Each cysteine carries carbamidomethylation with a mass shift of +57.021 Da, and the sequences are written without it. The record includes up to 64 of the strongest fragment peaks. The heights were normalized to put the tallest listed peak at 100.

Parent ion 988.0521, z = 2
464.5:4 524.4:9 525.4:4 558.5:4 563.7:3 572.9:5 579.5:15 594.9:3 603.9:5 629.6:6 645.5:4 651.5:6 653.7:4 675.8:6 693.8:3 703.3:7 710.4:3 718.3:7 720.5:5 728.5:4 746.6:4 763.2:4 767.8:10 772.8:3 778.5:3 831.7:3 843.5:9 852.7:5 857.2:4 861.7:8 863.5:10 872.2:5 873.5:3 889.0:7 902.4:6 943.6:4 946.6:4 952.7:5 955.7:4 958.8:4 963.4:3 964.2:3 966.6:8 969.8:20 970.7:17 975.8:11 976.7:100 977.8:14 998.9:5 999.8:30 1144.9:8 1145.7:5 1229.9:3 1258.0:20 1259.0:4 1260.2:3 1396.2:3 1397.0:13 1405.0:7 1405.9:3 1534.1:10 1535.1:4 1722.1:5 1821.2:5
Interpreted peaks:
m/z 831.7: y7
m/z 999.8: y9 +PA
m/z 1397.0: y13
m/z 579.5: b5
m/z 861.7: b8 +PAN
m/z 976.7: b9 +D
m/z 1144.9: b11 +PA
m/z 1258.0: b12 +L
m/z 1405.0: b13 +F
m/z 1534.1: b14 +E
m/z 767.8: b14^2+
m/z 1722.1: b16 +ST
m/z 1821.2: b17 +V
m/z 843.5: b8-H2O
m/z 958.8: b9-H2O
m/z 1229.9: a12
m/z 977.8: b9 13C
m/z 1145.7: b11 13C
m/z 1259.0: b12 13C
m/z 1405.9: b13 13C
m/z 1535.1: b14 13C
Best match: VVITR[Label:13C(6)15N(4)]PANDPALFESTVK[Label:13C(6)15N(2)] - 0.99
PTMs: a heavy SILAC label on R5 and a heavy SILAC label on K18; Mass error: -0.4 ppm; Share of listed intensity explained: 54%; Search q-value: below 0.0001; Taxon: Staphylococcus aureus; Order taken from the database: V1-R5, P6-N8, P10-A11, S15-T16

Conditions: The biological source of the sample is Staphylococcus aureus subsp. aureus str. Newman. The proteins had been digested by trypsin. Method used for fragmentation: CID. Fragment tolerance: 0.5 m/z.